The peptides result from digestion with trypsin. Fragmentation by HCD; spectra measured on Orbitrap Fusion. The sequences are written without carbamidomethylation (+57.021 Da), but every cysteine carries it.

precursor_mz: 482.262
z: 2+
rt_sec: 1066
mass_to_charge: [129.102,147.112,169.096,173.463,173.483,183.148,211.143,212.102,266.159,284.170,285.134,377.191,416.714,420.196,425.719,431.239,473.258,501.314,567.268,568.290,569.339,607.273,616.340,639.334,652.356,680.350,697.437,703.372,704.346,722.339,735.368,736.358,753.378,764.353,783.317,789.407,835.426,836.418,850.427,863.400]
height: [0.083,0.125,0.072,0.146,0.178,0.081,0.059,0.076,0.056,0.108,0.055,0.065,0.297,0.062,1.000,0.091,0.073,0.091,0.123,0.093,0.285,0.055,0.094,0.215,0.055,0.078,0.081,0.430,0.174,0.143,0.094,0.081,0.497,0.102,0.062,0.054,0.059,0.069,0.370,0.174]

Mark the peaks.
- y1, 147.112
- y2, 284.170
- y3, 431.239
- y4, 568.290
- y5, 639.334
- y6, 753.378
- y6^2, 377.191
- y7, 850.427
- y7^2, 425.719
- b2, 211.143
- b6, 680.350
- y1-18, 129.102
- y2-18, 266.159
- y6-17, 736.358
- a2, 183.148
- a6, 652.356
- prec-18^2, 473.258
- int. PN, 212.102
- int. HF, 285.134
- int. PNAH, 420.196
- int. PNAHF, 567.268

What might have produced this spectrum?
{"LPNAHFHK": "99%"}

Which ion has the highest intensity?
Peak m/z 425.719 -> y7^2: the last 7 residues (PNAHFHK), charge 2+.

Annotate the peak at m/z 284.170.
The signal at m/z 284.170 corresponds to y2, namely the last 2 residues (HK), charge 1+.

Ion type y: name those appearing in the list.
y1, y2, y3, y4, y5, y6 and y7.

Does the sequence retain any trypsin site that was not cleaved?
No missed cleavages.